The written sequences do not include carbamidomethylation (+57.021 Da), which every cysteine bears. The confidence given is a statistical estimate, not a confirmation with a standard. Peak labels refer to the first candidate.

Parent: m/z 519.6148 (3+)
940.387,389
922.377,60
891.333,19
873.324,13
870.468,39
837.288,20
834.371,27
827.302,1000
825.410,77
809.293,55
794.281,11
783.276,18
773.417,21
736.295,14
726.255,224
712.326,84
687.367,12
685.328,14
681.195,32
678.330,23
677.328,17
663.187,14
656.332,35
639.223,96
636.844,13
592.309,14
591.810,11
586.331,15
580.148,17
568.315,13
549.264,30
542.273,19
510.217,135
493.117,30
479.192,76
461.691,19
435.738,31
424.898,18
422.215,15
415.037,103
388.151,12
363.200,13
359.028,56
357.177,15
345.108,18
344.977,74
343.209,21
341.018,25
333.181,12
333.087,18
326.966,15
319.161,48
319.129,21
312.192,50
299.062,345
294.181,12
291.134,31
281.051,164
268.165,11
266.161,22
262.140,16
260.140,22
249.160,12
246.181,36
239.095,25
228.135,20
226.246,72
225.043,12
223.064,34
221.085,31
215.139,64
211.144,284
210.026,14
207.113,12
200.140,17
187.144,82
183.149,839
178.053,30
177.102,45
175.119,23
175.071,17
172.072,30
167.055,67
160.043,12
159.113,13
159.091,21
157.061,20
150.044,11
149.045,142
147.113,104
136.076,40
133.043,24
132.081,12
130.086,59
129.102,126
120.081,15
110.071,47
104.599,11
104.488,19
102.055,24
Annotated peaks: 147.113 (y1) | 246.181 (y2) | 773.417 (y8) | 870.468 (y9) | 435.738 (y9^2) | 568.315 (y11^2) | 636.844 (y12^2) | 424.898 (y12^3) | 172.072 (b2) | 422.215 (b4) | 687.367 (b6) | 542.273 (b11^2) | 591.810 (b12^2) | 656.332 (b13^2) | 129.102 (y1-H2O) | 130.086 (y1-NH3) | 102.055 (immonium E) | 110.071 (immonium H) | 592.309 (b12^2+i)
Top hit: GNIHHKPGGGQVEVK
Conf.: highly likely
Molecular formula: C67H109N23O20
Calculated monoisotopic mass: 1555.8219 Da
Share of listed intensity explained: 10%
Protein: Microtubule-associated protein tau (MAPT, P10636)
Neutral mass: 1555.823 Da
Order not fixed by the main ion series: G1-N2, H5-K6, G8-Q11

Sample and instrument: The sample is from Homo sapiens. The study maps the distribution of big tau, a longer tau isoform containing exon 4a-long of MAPT, across human central and peripheral nervous tissues by mass spectrometry. These runs analyse tryptic digests of human spinal cord, sciatic nerve and brain tissue to confirm the big tau sequence. Conditions of this sample: material: spinal cord. The peptides come from proteins digested with trypsin. Spectra were acquired by HCD fragmentation; the instrument was Orbitrap Exploris 480.